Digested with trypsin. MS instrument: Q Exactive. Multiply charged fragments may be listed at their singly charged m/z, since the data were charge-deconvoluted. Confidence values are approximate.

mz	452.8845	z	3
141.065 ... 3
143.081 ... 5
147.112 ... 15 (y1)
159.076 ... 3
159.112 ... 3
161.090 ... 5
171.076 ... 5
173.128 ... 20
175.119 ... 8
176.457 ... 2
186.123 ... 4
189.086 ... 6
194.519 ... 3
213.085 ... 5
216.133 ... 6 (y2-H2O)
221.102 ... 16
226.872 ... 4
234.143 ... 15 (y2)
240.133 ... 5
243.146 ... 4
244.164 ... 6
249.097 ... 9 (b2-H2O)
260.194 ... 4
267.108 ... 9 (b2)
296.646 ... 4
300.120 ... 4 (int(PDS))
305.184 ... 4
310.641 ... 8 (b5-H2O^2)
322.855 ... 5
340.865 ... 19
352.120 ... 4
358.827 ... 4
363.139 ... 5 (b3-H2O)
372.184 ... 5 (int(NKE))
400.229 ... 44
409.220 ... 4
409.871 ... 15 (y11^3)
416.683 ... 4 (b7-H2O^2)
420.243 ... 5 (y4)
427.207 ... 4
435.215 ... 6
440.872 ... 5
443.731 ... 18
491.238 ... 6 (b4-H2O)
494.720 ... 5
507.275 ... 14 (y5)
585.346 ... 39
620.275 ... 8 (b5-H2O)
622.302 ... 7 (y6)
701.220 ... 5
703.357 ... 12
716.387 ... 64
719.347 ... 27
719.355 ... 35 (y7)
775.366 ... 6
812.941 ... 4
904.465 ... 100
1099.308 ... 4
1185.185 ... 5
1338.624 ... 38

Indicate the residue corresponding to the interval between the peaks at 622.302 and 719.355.
The distance between the peaks is 97.053, which fits the residue mass of proline (P), 97.053.

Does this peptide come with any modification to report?
No, none.

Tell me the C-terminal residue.
K = lysine.

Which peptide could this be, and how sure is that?
EHNKEPDSSVSK
Conf.: 99%